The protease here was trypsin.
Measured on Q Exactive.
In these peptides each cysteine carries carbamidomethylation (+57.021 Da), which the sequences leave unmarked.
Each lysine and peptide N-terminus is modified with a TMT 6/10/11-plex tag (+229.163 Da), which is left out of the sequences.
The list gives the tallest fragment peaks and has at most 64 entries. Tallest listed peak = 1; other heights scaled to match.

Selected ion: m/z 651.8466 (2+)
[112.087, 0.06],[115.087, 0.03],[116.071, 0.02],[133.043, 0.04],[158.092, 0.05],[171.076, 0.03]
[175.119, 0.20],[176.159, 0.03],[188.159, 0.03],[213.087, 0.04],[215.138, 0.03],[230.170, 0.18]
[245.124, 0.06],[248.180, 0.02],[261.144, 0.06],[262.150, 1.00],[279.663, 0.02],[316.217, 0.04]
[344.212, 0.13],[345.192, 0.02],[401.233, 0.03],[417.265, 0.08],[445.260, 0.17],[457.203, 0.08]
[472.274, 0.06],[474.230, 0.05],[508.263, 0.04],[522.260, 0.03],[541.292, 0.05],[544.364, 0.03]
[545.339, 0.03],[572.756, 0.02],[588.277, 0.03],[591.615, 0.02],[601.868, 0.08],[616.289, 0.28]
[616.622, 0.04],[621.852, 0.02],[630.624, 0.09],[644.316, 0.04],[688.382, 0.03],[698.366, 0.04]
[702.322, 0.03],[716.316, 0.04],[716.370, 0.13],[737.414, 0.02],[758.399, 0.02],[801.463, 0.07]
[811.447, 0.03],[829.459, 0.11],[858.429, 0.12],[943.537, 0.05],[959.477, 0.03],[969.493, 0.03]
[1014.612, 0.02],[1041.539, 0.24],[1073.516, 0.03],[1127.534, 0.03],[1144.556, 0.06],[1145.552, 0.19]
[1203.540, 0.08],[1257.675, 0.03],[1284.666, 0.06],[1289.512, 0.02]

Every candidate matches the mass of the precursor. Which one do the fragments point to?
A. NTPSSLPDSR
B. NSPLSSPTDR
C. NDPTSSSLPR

The answer is NTPSSLPDSR, option A. Per candidate, the matched b and y ions number 10 for A, 3 for B and 3 for C.

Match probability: 0.99
Peak identities:
112.09 immonium R-NH3
158.09 y1-NH3
175.12 y1
213.09 internal PD
230.17 cleaved tag
245.12 y2-NH3
262.15 y2
316.22 a1
344.21 b1
417.27 a2
445.26 b2
457.20 y4-NH3
474.23 y4
688.38 a5
698.37 b5-H2O
716.37 b5
801.46 a6
811.45 b6-H2O
829.46 b6
858.43 y8
959.48 y9
1041.54 b8